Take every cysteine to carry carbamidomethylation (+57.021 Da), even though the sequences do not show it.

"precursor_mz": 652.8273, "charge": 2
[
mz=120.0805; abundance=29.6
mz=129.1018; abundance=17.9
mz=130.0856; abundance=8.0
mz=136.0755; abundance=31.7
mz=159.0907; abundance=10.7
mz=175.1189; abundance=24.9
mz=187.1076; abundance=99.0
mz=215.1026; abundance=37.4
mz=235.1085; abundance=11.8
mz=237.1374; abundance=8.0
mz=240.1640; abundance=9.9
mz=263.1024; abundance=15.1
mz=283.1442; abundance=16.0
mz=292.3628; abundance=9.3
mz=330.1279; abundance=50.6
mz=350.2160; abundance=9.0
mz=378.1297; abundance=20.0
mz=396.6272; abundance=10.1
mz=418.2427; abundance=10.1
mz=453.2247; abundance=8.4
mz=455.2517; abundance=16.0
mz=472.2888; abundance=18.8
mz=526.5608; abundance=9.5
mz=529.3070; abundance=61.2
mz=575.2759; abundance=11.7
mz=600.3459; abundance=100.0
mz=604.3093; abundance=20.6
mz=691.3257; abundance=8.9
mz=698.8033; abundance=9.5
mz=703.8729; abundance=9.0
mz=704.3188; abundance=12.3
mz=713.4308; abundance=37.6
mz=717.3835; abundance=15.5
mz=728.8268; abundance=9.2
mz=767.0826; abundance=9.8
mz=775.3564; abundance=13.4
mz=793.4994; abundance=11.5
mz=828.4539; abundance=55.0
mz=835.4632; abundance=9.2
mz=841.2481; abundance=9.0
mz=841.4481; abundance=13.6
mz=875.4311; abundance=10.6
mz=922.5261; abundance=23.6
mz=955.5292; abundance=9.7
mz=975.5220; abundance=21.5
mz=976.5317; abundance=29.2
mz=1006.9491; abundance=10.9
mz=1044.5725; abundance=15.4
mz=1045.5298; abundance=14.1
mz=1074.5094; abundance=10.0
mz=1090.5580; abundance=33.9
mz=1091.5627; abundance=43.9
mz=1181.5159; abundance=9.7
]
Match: DVDFDIAGPSIR - 99%
Chemical formula: C57H89N15O20; Calculated monoisotopic mass: 1303.6408 Da; Species: Mus musculus; Cleavage: one end was not made by the enzyme
Fragment assignments: 120.08: imm. F, 175.12: y1, 187.11: a2, 215.10: b2, 235.11: int DF-CO, 263.10: int DF, 330.13: b3, 378.13: int DFD, 472.29: y4, 529.31: y5, 600.35: y6, 713.43: y7, 828.45: y8, 975.52: y9, 1090.56: y10, 1091.56: y10 isotope

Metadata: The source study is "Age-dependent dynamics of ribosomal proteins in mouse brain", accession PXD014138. The sample was taken from Mus musculus. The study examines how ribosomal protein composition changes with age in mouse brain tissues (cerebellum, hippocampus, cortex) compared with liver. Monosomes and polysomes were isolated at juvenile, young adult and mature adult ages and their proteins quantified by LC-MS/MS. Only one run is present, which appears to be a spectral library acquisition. The sample: strain: CD-1 IGS. Proteolysis was carried out with trypsin. The mass spectrometer used for acquisition was Orbitrap Fusion.